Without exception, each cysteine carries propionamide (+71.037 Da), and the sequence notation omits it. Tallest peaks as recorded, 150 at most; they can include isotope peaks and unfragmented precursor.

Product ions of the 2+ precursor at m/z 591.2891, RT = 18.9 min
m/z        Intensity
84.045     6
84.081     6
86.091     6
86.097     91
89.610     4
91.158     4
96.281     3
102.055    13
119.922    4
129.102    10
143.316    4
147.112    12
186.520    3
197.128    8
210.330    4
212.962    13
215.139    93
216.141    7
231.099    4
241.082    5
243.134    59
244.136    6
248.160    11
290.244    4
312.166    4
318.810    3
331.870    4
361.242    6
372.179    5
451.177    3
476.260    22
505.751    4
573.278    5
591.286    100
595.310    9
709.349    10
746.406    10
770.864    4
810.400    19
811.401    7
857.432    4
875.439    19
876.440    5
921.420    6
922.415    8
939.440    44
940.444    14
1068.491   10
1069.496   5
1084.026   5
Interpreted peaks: [(84.05, "immonium E-H2O"), (84.08, "immonium K-NH3"), (86.10, "immonium L/I"), (102.06, "immonium E"), (129.10, "y1-H2O"), (147.11, "y1"), (215.14, "a2"), (216.14, "a2 M+1"), (231.10, "int. ET"), (243.13, "b2"), (244.14, "b2 M+1"), (248.16, "y2"), (361.24, "y3"), (372.18, "b3"), (591.29, "prec²⁺"), (595.31, "y5"), (709.35, "y6"), (746.41, "y7-CH4SO"), (810.40, "y7"), (811.40, "y7 M+1"), (875.44, "y8-CH4SO"), (876.44, "y8-CH4SO M+1"), (921.42, "y8-H2O"), (922.42, "y8-NH3"), (939.44, "y8"), (940.44, "y8 M+1"), (1068.49, "y9"), (1069.50, "y9 M+1")]
Top candidate: LEETNSM[+15.9949]LTK
Confidence: 0.99
Not ruled out: -
PTMs: oxidation on M7
Calculated monoisotopic mass: 1180.5646 Da
Precursor mass error: -0.8 ppm
Share of listed intensity explained: 83%
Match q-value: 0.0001
From protein: Rho-associated protein kinase 1 (ROCK1, Q8MIT6)
Position in protein: 348-357
Species: Bos taurus
Observed mass: 1180.564 Da

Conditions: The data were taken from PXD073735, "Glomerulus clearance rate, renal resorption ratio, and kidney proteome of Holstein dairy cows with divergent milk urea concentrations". The analysed material came from Bos taurus. The protease used was trypsin. Acquired on Q Exactive HF.